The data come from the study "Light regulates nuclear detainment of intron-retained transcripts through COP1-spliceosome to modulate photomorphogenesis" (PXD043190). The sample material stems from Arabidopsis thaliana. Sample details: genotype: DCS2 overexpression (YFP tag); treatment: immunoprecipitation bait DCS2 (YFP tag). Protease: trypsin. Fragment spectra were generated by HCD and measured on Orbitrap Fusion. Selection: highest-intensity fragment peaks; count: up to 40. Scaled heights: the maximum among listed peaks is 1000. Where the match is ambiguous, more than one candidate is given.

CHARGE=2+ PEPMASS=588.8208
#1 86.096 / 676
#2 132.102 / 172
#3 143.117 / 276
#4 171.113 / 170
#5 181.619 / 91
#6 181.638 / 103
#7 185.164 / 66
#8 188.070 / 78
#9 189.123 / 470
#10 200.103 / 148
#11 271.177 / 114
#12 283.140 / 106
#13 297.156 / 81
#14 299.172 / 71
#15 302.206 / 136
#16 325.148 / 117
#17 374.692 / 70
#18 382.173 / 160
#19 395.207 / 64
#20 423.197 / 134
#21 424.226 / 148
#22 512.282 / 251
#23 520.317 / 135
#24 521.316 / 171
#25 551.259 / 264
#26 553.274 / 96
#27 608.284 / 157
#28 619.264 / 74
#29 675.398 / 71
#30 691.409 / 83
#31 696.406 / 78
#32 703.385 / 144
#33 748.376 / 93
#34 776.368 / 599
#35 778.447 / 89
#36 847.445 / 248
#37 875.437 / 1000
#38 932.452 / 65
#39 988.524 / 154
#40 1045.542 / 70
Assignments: 132.10: y1 +L | 189.12: y2 +G | 302.21: y3 +L | 423.20: b4 | 551.26: b5 +Q | 608.28: b6 +G | 776.37: b8 +PA | 875.44: b9 +V | 988.52: b10 +L | 1045.54: b11 +G | 171.11: y2-H2O | 748.38: a8 | 847.45: a9 | 283.14: QGP internal | 86.10: imm. L/I
Matches:
- GDIHQGPAVLGL [50%]
- GDIHQGPAVIGL [50%]
The sequence fits with Ile and with Leu.